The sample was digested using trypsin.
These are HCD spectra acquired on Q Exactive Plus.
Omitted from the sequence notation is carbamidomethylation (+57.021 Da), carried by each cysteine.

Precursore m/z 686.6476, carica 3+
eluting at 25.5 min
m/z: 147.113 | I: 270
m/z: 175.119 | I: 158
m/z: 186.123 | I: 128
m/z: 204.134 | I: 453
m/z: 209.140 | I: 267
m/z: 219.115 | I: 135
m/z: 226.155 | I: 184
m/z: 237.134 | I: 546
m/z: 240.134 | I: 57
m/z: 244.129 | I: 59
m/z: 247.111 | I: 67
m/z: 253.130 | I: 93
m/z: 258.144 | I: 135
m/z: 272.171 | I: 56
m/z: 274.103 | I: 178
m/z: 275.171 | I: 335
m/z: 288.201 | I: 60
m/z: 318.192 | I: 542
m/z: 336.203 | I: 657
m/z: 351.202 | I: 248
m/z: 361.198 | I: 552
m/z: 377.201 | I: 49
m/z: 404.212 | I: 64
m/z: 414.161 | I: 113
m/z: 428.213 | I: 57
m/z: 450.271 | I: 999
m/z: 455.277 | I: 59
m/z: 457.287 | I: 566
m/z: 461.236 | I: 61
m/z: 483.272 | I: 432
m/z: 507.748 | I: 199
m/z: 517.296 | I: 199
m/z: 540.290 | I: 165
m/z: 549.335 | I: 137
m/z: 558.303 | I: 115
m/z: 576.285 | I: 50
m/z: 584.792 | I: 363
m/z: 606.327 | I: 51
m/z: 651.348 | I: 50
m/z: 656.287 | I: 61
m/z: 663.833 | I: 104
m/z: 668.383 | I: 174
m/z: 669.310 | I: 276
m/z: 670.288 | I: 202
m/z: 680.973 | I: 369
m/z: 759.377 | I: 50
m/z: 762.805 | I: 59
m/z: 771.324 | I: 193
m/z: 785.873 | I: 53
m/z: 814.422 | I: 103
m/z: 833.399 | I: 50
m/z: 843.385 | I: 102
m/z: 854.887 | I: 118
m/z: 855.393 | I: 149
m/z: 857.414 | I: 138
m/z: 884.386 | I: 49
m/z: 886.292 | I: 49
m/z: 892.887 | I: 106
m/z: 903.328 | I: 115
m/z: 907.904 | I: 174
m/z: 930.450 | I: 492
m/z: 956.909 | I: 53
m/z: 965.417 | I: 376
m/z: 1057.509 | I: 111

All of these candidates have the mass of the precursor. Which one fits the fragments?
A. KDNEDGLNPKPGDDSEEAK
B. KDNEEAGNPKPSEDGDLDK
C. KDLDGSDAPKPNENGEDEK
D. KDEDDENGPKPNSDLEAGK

Candidate D. Counting the matched b and y ions gives 4 for A, 4 for B, 4 for C and 16 for D.

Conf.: 99%
Labelled peaks: y1 at 147.113, y2 at 204.134, y3 at 275.171, y4 at 404.212, y5 at 517.296, y8 at 833.399, y9 at 930.450, y13^2 at 663.833, y15^2 at 785.873, y16^2 at 843.385, y17^2 at 907.904, y18^2 at 965.417, b2 at 244.129, b8 at 903.328, b12^2 at 670.288, b14^2 at 771.324, y2-18 at 186.123, y3-17 at 258.144, y18-17^2 at 956.909, b8-17 at 886.292, b14-17^2 at 762.805, prec-17^3 at 680.973, internal PNSD at 414.161, internal PNSDLE at 656.287